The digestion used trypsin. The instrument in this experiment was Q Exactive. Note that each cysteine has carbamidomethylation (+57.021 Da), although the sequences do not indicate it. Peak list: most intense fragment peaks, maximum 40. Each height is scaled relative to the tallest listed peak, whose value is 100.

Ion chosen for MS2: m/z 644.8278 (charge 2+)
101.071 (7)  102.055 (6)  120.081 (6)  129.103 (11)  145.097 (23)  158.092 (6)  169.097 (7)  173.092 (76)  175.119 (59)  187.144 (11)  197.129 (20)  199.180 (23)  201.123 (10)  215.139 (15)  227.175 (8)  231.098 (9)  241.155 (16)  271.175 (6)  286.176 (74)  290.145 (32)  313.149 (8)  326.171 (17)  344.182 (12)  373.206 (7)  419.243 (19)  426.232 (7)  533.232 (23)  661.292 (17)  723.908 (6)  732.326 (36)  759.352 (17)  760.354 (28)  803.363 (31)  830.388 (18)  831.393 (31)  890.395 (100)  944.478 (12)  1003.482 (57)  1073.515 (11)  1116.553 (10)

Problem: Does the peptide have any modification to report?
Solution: Nope.

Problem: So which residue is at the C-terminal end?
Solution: Arginine [R].

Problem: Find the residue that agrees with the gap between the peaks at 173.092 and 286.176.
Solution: The difference is 113.084, which corresponds to leucine or isoleucine (L/I), residue mass 113.084.

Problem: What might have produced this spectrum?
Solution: TAIISAAQGADDR
Estimated confidence: almost certain, 99%
Close rivals: none in contention

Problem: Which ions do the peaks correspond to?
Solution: y1 175.12; y2 290.15; y5 533.23; y6 661.29; y7 732.33; y8 803.36; y9 890.40; y10 1003.48; b2 173.09; b3 286.18; y1-NH3 158.09; a2 145.10; int(II-CO) 199.18; int(IS) 201.12; int(II) 227.18; imm. Q 101.07

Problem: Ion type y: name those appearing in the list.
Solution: y1, y2, y5, y6, y7, y8, y9 and y10.

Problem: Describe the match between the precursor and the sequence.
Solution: Expected m/z 644.8282; deviation -0.7 ppm.